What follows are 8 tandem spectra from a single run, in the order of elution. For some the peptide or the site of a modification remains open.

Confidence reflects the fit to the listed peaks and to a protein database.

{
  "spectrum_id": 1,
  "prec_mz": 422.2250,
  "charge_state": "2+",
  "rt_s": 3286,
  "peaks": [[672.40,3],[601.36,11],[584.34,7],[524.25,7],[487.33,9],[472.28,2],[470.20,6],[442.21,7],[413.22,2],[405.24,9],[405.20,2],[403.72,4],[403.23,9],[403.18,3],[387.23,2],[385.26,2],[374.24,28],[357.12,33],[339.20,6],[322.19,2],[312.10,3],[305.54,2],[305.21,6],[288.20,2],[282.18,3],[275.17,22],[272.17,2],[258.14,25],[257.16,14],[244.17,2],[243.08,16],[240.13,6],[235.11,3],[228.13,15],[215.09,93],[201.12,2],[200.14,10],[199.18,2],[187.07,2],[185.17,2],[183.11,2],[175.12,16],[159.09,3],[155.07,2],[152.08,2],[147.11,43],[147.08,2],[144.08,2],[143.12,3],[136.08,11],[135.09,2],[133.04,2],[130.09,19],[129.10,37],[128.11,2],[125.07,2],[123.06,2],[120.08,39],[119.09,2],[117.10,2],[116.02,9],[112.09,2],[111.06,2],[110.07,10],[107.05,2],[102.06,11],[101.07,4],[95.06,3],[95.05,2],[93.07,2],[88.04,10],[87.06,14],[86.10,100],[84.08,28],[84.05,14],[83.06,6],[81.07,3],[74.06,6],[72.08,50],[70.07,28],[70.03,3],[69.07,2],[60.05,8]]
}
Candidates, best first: {"C[Pyro-carbamidomethyl]VNLVQK": 0.70}
Peaks accounted for: 86.10 -> Imm-L/I, 215.09 -> a2, 72.08 -> Imm-V, 147.11 -> y1, 129.10 -> y1-H2O, 357.12 -> b3, 84.08 -> Imm-K-NH3, 374.24 -> y3, 258.14 -> y2-NH3, 275.17 -> y2, 130.09 -> y1-NH3, 243.08 -> b2, 228.13 -> internal NL, 87.06 -> Imm-N, 84.05 -> Imm-Q-NH3, 257.16 -> y2-H2O, 601.36 -> y5, 200.14 -> internal NL-CO, 487.33 -> y4, 116.02 -> a1, 442.21 -> a4, 584.34 -> y5-NH3, 470.20 -> b4, 101.07 -> Imm-Q, 244.17 -> y4^2

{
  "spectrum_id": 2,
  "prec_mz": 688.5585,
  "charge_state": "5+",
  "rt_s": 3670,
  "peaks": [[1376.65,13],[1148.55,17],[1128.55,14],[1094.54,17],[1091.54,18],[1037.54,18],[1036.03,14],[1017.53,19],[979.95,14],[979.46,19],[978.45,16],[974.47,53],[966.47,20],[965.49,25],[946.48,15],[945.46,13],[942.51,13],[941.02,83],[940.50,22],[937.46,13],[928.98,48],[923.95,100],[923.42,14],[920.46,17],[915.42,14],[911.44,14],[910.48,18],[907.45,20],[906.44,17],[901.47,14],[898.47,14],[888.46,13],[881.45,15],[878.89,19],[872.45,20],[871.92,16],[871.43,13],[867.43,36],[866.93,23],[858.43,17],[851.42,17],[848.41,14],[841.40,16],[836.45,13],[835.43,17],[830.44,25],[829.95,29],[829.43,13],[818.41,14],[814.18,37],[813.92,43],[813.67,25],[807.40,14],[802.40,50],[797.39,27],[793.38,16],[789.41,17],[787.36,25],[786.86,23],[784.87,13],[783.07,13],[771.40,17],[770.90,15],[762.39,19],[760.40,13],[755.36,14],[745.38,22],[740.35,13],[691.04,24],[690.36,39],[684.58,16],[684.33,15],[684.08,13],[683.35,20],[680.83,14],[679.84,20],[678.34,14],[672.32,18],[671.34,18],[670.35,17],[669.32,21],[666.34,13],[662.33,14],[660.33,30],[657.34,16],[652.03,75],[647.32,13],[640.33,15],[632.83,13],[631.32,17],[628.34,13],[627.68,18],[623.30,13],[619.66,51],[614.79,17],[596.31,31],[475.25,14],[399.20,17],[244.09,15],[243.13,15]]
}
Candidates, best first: {"GQGDYSKIEIFQTLPVREPSPPSIHGQPSSGK via the M+2 peak": 0.85}
Modifications: none; Monoisotopic mass: 3435.7423 Da; Cleavages seen: 10 of 31
Peaks accounted for: 619.66 -> y18^3, 928.98 -> y18^2, 596.31 -> y12^2, 660.33 -> y7, 797.39 -> y8, 830.44 -> b15-H2O^2, 691.04 -> y20^3, 679.84 -> y14-NH3^2, 979.46 -> b9 13C, 1091.54 -> b10, 910.48 -> y9, 399.20 -> y8^2, 1094.54 -> y11, 631.32 -> y13-NH3^2, 920.46 -> y18-NH3^2, 978.45 -> b9, 1036.03 -> y20^2, 475.25 -> y5

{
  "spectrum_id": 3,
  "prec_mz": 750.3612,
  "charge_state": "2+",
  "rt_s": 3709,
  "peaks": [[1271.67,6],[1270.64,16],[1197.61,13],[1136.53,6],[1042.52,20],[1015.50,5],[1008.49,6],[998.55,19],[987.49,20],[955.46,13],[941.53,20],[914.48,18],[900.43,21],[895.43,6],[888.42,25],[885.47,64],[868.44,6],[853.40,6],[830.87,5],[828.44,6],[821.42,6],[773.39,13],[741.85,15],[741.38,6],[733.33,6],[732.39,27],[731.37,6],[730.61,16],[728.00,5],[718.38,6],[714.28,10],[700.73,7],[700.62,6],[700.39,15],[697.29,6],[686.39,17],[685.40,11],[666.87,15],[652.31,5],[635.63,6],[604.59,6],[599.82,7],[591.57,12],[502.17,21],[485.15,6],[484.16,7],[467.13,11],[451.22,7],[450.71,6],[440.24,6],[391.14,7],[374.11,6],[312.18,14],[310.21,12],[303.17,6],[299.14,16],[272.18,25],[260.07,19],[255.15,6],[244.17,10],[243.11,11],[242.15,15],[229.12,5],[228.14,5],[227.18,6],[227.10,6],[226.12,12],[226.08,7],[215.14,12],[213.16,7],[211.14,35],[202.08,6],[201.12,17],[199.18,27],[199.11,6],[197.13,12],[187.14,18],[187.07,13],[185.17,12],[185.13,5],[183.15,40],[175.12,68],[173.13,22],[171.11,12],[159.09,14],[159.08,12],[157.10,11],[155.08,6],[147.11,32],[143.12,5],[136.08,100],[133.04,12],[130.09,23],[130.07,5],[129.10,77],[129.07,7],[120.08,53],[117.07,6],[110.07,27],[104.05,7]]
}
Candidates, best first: {"[Formyl]-AC[Carbamidomethyl]NQLGQFLQHR": 0.85}
Modifications: formylation on the N-terminus and carbamidomethylation on C2; Monoisotopic mass: 1498.7099 Da; Mass error: -1.4 ppm; Cleavages seen: 9 of 11
Peaks accounted for: 175.12 -> y1, 885.47 -> y7, 120.08 -> Imm-F, 110.07 -> Imm-H, 502.17 -> b4, 260.07 -> b2, 998.55 -> y8, 700.39 -> y5, 741.85 -> p-NH3^2, 312.18 -> y2, 133.04 -> Imm-C(cam), 484.16 -> b4-H2O, 868.44 -> y7-NH3, 440.24 -> y3, 374.11 -> b3, 485.15 -> b4-NH3, 828.44 -> y6

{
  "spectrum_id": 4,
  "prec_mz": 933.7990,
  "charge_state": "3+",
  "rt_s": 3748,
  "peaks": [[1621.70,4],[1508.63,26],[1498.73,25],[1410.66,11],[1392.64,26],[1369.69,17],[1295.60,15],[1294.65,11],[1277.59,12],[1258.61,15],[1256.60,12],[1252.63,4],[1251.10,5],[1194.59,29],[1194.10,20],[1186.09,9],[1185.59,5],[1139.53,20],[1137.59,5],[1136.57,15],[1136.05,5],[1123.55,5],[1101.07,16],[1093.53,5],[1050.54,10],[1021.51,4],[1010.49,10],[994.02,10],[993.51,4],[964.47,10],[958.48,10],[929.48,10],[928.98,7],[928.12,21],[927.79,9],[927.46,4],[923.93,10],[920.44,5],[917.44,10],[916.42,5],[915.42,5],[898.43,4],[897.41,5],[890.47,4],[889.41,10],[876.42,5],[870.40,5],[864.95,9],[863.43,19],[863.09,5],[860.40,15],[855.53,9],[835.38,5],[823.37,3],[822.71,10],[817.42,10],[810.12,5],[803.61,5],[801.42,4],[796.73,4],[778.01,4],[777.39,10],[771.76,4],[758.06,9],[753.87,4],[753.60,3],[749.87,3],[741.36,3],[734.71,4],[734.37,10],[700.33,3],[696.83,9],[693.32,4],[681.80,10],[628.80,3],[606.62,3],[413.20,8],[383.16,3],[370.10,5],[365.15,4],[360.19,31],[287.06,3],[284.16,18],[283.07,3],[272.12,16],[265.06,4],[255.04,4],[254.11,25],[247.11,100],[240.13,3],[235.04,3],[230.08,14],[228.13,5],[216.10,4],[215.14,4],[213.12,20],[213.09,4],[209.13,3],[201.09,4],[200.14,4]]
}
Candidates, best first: {"[Formyl]-LAAEDATNEKQALQGEREGLEETLR": 0.35}
Peaks accounted for: 928.12 -> p-NH3^3, 213.12 -> b2, 1194.10 -> y21^2, 284.16 -> b3, 1101.07 -> y19^2, 1136.57 -> y20^2, 1258.61 -> y22^2, 1256.60 -> b23^2, 1050.54 -> y18^2, 1186.09 -> y21-NH3^2 13C, 864.95 -> y15^2, 927.79 -> p-H2O^3, 413.20 -> b4, 863.09 -> y23^3, 1185.59 -> y21-NH3^2, 993.51 -> y17^2, 927.46 -> b17^2, 700.33 -> b7

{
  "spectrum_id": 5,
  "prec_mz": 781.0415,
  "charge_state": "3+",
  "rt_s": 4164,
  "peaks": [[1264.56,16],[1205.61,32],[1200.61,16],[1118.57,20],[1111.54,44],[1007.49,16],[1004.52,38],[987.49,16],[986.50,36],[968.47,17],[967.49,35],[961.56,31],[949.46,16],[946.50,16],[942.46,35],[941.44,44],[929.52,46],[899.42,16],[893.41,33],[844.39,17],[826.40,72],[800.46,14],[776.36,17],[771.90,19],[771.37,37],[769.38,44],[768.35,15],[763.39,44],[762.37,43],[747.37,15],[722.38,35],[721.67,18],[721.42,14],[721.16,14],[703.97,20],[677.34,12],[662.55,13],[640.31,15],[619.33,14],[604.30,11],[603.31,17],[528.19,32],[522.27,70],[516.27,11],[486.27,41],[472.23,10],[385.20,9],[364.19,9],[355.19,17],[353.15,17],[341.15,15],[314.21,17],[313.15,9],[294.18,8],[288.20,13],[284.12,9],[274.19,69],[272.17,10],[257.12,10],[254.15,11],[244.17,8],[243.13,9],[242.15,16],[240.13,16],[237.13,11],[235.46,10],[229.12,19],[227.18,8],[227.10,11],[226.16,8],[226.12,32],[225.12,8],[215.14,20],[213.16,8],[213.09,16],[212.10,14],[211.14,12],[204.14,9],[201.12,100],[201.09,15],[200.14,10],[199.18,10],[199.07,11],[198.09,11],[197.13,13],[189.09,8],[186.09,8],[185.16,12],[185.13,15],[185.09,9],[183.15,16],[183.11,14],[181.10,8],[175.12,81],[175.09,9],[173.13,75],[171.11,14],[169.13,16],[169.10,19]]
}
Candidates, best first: {"SLYPDAEDPQLGLDGPGEPDVR via the M+1 peak": 0.90}
Modifications: none; Monoisotopic mass: 2339.0917 Da; Cleavages seen: 9 of 21; Source protein: PH and SEC7 domain-containing protein 2 (PSD2, Q9BQI7)
Peaks accounted for: 201.12 -> b2, 175.12 -> y1, 173.13 -> a2, 826.40 -> y8, 274.19 -> y2, 941.44 -> y9, 769.38 -> y7, 1111.54 -> y11, 486.27 -> y4, 528.19 -> internal PDAED, 341.15 -> internal DPQ, 212.10 -> internal GPG, 183.11 -> b2-H2O, 604.30 -> y12-NH3^2, 364.19 -> b3, 385.20 -> y7^2, 284.12 -> internal PDA

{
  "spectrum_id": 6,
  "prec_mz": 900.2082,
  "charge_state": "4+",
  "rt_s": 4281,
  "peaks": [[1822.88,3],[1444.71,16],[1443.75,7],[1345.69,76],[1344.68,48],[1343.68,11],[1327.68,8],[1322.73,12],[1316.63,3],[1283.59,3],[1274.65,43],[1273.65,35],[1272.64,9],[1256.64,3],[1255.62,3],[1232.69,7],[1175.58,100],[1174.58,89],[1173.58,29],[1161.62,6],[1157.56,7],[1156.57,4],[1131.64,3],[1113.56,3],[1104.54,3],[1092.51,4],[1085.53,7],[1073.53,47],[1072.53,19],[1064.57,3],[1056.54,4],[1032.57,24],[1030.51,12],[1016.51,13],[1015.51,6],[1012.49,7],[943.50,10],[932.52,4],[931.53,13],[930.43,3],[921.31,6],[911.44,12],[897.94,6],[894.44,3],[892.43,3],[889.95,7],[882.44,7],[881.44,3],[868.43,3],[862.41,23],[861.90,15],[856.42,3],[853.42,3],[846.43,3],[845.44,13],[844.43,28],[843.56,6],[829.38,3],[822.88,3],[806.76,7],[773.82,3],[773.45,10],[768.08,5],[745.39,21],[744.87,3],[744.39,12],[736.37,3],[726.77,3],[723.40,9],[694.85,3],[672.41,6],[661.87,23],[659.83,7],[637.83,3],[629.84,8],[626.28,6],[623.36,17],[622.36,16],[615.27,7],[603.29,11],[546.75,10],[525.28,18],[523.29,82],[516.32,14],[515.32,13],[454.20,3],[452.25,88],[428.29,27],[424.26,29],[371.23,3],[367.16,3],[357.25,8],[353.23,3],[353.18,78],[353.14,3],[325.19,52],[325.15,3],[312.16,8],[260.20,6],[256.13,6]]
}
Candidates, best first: {"FQDHQDHALLLSTTDVPASESATVTSATFPAPIK via the M+2 peak": 0.90}
Modifications: none; Monoisotopic mass: 3594.7842 Da; Cleavages seen: 14 of 33; Source protein: ALK tyrosine kinase receptor (ALK, Q9UM73)
Peaks accounted for: 428.29 -> y4, 1032.57 -> y10, 862.41 -> b15^2 13C, 861.90 -> b15^2, 931.53 -> y9, 911.44 -> b16^2, 1030.51 -> b19-NH3^2, 603.29 -> b10^2, 773.45 -> y7, 546.75 -> b9^2, 357.25 -> y3, 1232.69 -> y12, 659.83 -> b11^2, 672.41 -> y6, 260.20 -> y2, 1131.64 -> y11, 744.87 -> b13-H2O^2, 694.85 -> b12-NH3^2

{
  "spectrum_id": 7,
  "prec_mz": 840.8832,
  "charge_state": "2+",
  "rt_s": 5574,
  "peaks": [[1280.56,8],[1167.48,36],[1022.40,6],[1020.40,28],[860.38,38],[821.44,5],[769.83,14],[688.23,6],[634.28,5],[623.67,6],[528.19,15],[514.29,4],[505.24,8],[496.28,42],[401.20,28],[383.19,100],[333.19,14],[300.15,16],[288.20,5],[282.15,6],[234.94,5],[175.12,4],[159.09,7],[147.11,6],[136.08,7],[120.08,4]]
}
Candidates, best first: {"[Formyl]-ASLTLFC[Carbamidomethyl]PEEGDWK": 0.85}
Modifications: formylation on the N-terminus and carbamidomethylation on C7; Monoisotopic mass: 1679.7501 Da; Mass error: +1.0 ppm; Cleavages seen: 9 of 13
Peaks accounted for: 383.19 -> b4-H2O, 496.28 -> b5-H2O, 860.38 -> y7, 1167.48 -> y9, 401.20 -> b4, 1020.40 -> y8, 300.15 -> b3, 528.19 -> internal PEEGD, 333.19 -> y2, 505.24 -> y4, 1280.56 -> y10, 159.09 -> Imm-W, 147.11 -> y1, 282.15 -> b3-H2O, 634.28 -> y5, 120.08 -> Imm-F

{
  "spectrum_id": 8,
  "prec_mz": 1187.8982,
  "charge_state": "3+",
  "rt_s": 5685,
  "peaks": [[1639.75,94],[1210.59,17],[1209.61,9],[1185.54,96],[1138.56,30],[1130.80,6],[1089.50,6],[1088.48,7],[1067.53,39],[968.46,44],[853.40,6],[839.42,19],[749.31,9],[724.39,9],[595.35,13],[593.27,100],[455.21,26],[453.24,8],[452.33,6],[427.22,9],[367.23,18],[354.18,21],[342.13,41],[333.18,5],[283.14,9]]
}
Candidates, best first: {"[Delta:H(2)C(2)]-LGLGIDEDEVTAEEPSAAVPDEIPPLEGDEDASR": 0.40}
Peaks accounted for: 593.27 -> y11^2, 1185.54 -> y11, 1639.75 -> y15, 968.46 -> b9, 342.13 -> internal PDE, 1067.53 -> b10, 455.21 -> internal PDEI, 839.42 -> b8, 367.23 -> b4, 749.31 -> y7, 724.39 -> b7, 1088.48 -> y10, 333.18 -> y3

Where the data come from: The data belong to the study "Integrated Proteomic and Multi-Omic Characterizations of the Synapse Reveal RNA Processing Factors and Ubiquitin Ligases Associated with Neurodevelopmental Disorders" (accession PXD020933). The study covers Homo sapiens and Mus musculus. Recorded for this sample: strain: hiPSC-derived induced neurons; material: induced neurons; time: 3 weeks; extract: postsynaptic density fraction. Peptides were generated by digestion with trypsin. The fragmentation method was HCD, and the measurements were made on Q Exactive.